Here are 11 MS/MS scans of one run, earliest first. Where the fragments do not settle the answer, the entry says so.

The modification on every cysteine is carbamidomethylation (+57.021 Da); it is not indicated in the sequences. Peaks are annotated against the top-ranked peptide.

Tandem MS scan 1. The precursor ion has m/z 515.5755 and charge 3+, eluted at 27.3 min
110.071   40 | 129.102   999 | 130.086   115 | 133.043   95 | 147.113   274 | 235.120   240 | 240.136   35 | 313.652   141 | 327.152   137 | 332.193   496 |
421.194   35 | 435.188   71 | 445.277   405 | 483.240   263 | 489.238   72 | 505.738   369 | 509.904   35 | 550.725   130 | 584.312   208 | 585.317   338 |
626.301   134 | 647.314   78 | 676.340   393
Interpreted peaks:
- 147.11: y1+ +K
- 332.19: y3+ +GQ
- 445.28: y4+ +I
- 676.34: y6+ +CA
- 327.15: b6++
- 435.19: b8++ +SE
- 550.73: b10++ +CA
- 129.10: y1-H2O+
- 130.09: y1-NH3+
- 509.90: parent-NH3+++
- 110.07: imm. H
- 133.04: imm. C(cam)
Hits:
#1 AKNHSDSECAIGQK (prob. 90%)
Mods: only the fixed ones
Elemental formula: C61H101N21O24S
Explained intensity: 63%
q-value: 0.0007
Observed mass: 1543.705 Da

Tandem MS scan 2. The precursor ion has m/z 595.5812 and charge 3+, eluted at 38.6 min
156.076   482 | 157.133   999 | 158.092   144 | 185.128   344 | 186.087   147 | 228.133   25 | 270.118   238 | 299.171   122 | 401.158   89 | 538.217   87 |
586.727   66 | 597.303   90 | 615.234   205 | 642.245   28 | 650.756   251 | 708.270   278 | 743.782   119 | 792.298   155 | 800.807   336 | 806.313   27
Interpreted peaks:
- 156.08: y1+ +H
- 270.12: y2+ +N
- 401.16: y3+ +M
- 538.22: y4+ +H
- 806.31: y6+ +HM
- 586.73: y10++
- 615.23: y11++ +G
- 650.76: y12++ +A
- 708.27: y13++ +D
- 743.78: y14++ +A
- 800.81: y15++ +N
- 185.13: b2+ +AL
- 299.17: b3+ +N
- 642.25: y12-NH3++
- 792.30: y15-NH3++
- 157.13: a2+
- 158.09: int(NA-CO)
- 186.09: int(NA)
- 228.13: int(LN)
Hits:
#1 ALNADAGGGHDHMHMNH (prob. 99%)
Mods: none
Elemental formula: C71H105N27O24S2
Explained intensity: 98%
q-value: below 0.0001
Observed mass: 1783.722 Da

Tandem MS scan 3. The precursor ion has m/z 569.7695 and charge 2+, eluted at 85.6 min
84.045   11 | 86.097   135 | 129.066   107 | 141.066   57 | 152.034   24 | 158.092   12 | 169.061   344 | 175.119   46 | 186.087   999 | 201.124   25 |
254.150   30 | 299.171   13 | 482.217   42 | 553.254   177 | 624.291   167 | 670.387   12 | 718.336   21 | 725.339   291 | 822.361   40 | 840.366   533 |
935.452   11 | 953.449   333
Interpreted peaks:
- 175.12: y1+ +R
- 482.22: y3+ +CF
- 553.25: y4+ +A
- 624.29: y5+ +A
- 725.34: y6+ +T
- 840.37: y7+ +D
- 953.45: y8+ +I
- 186.09: b2+ +GQ
- 299.17: b3+ +I
- 822.36: y7-H2O+
- 169.06: b2-NH3+
- 158.09: a2+
- 84.05: imm. Q-NH3
- 86.10: imm. L/I
Hits:
#1 GQIDTAACFR (prob. 99%)
Mods: only the fixed ones
Elemental formula: C47H75N15O16S
Explained intensity: 92%
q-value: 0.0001
Observed mass: 1137.524 Da

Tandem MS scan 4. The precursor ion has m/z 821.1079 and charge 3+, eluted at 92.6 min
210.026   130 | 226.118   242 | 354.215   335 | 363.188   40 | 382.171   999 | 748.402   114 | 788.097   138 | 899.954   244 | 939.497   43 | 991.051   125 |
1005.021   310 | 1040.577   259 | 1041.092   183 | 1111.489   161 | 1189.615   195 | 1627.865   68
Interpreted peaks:
- 382.17: y3+ +PEH
- 748.40: y7+
- 899.95: y17++
- 1005.02: y19++ +PL
- 991.05: b19++
- 1040.58: b20++ +V
- 226.12: int(PQ)
- 354.22: int(PQK)
Hits:
#1 VPQKPLPAPTDKPSEQPLGVPEH (prob. 60%)
Observed mass: 2460.302 Da

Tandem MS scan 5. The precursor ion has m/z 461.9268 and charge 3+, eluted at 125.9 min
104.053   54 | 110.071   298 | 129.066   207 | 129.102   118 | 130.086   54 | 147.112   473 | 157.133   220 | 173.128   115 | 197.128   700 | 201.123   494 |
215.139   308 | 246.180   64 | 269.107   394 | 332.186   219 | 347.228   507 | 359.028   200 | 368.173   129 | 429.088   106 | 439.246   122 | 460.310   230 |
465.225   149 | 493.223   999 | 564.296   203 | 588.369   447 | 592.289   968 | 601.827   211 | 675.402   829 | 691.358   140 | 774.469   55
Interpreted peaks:
- 147.11: y1+ +K
- 246.18: y2+ +V
- 347.23: y3+ +T
- 460.31: y4+ +L
- 588.37: y6+ +GA
- 675.40: y7+ +S
- 774.47: y8+ +V
- 129.10: y1-H2O+
- 130.09: y1-NH3+
- 493.22: b4-H2O+
- 592.29: b5-H2O+
- 691.36: b6-H2O+
- 215.14: a2+
- 129.07: int(GA)
- 173.13: int(TV-CO)
- 201.12: int(TV)
- 269.11: int(MH)
- 368.17: int(MHV)
- 104.05: imm. M
- 110.07: imm. H
Hits:
#1 EIMHVVSGALTVK (prob. 99%)
Mods: none
Elemental formula: C61H106N16O18S
Explained intensity: 76%
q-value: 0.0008
Observed mass: 1382.759 Da

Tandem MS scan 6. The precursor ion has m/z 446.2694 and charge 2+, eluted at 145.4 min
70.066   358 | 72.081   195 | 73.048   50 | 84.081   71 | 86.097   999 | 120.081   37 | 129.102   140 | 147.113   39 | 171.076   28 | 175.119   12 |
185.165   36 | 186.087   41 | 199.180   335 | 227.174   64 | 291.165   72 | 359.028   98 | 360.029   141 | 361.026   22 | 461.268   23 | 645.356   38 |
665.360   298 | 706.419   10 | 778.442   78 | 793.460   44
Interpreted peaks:
- 147.11: y1+ +K
- 291.17: y3+ +SG
- 461.27: y5+ +GL
- 665.36: y7+ +GF
- 778.44: y8+ +L
- 227.17: b2+ +IL
- 129.10: y1-H2O+
- 199.18: a2+
- 84.08: imm. K-NH3
- 86.10: imm. L/I
- 120.08: imm. F
Hits:
#1 ILGFGLSGK (prob. 99%)
Mods: none
Elemental formula: C42H70N10O11
Explained intensity: 67%
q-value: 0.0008
Observed mass: 890.524 Da

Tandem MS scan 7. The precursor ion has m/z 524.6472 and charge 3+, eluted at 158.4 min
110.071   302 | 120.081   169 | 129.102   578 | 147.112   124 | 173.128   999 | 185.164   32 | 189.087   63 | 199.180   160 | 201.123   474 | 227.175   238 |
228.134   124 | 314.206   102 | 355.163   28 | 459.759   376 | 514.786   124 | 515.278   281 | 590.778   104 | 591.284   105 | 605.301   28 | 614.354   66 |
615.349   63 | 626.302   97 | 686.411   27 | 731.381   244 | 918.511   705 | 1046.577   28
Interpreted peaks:
- 147.11: y1+ +K
- 918.51: y8+
- 459.76: y8++
- 1046.58: y9+ +Q
- 686.41: y12++ +LLV
- 201.12: b2+ +SL
- 314.21: b3+ +L
- 129.10: y1-H2O+
- 514.79: y9-H2O++
- 515.28: y9-NH3++
- 173.13: a2+
- 199.18: int(LL-CO)
- 227.18: int(LL)
- 228.13: int(VQ)
- 120.08: imm. F
Hits:
#1 SLLLVQPGQVFSRK (prob. 90%)
Mods: none
Elemental formula: C72H122N20O19
Explained intensity: 80%
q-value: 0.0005
Observed mass: 1570.920 Da

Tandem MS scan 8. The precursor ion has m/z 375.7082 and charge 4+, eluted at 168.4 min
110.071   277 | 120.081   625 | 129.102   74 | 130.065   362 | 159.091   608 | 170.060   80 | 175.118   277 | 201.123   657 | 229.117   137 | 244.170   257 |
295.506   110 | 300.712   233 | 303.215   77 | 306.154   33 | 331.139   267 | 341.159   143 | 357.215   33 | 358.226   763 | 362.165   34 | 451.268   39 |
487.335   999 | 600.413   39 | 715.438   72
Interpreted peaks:
- 175.12: y1+ +R
- 303.22: y2+ +K
- 487.34: y4+ +LA
- 244.17: y4++
- 600.41: y5+ +I
- 300.71: y5++
- 715.44: y6+ +D
- 358.23: y6++
- 451.27: y7++ +W
- 201.12: int(DI-CO)
- 229.12: int(DI)
- 110.07: imm. H
- 120.08: imm. F
- 159.09: imm. W
Hits:
#1 NIHFSWDILAKR (prob. 99%)
Mods: none
Elemental formula: C70H106N20O17
Explained intensity: 82%
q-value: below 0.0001
Observed mass: 1498.804 Da

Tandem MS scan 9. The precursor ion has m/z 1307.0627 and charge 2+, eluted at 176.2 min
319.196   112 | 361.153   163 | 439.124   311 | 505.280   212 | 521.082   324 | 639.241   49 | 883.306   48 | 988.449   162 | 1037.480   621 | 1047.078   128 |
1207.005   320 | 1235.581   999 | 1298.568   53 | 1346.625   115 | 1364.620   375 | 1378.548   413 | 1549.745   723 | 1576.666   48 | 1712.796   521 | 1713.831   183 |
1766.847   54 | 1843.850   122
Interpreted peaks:
- 319.20: y3+ +ATK
- 505.28: y4+ +W
- 1037.48: y8+
- 1235.58: y10+ +PT
- 1364.62: y11+ +E
- 1549.75: y13+ +GK
- 1712.80: y14+ +Y
- 1843.85: y15+ +M
- 1207.01: y19++
- 361.15: b3+ +TVC
- 639.24: b5+ +YD
- 1378.55: b11+
- 1576.67: b13+ +PT
- 1346.63: y11-H2O+
- 883.31: b7-H2O+
- 1298.57: parent-NH3++
- 439.12: int(CYD)
Hits:
#1 TVCYDMMYGKEPTPFCQWATK (prob. 99%)
Mods: only the fixed ones
Elemental formula: C116H169N27O34S4
Explained intensity: 86%
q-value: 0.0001
Observed mass: 2612.111 Da

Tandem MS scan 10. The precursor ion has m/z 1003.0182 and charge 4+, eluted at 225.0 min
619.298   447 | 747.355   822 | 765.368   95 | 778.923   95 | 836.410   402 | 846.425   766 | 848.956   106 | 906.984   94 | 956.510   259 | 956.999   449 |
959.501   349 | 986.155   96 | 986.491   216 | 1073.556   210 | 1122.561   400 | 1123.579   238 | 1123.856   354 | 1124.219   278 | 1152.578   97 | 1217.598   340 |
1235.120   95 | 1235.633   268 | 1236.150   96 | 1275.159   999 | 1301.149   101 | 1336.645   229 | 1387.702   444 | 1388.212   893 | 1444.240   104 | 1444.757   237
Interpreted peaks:
- 619.30: y5+
- 747.36: y6+ +Q
- 846.43: y7+ +V
- 959.50: y8+ +L
- 1122.56: y9+ +Y
- 1235.63: y10+ +I
- 1444.76: b13+
- 1275.16: b22++
- 1387.70: b25++ +PGA
- 1444.24: b26++ +I
- 1152.58: y20-NH3++
- 956.51: b17-H2O++
- 957.00: b17-NH3++
- 1388.21: b25++ iso1
Hits:
#1 SVLTAEGEPLKRYPFQIQQTFDPGAIYLVQNAMQR (prob. 60%)
Observed mass: 4008.044 Da

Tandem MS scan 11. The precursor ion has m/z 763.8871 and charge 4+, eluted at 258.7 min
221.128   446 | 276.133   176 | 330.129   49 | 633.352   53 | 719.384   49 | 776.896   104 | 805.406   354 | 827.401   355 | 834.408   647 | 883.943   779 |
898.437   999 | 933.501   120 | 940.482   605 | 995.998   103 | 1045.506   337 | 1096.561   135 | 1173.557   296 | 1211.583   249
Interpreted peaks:
- 633.35: y6+
- 805.41: y8+ +GD
- 933.50: y9+ +K
- 1096.56: y10+ +Y
- 1211.58: y11+ +D
- 719.38: y13++ +LL
- 776.90: y14++ +D
- 834.41: y15++ +D
- 883.94: y16++ +V
- 940.48: y17++ +L
- 827.40: b8+
- 898.44: b9+ +A
- 1045.51: b10+ +F
- 1173.56: b11+ +Q
- 996.00: y18-NH3++
- 221.13: a2+
- 276.13: int(FQ)
- 330.13: int(VDD)
Hits:
#1 TFGDHLGVAFQLVDDLLDYKGDSQTLGK (prob. 90%)
Mods: none
Elemental formula: C137H210N34O45
Explained intensity: 100%
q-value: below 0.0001
Observed mass: 3051.519 Da

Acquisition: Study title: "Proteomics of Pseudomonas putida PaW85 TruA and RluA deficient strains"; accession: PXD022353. Derived from Pseudomonas putida KT2440. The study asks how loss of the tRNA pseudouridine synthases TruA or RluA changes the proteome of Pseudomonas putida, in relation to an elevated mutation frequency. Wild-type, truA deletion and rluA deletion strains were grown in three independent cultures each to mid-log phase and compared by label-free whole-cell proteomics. The protease here was trypsin. Spectra were acquired on LTQ Orbitrap XL.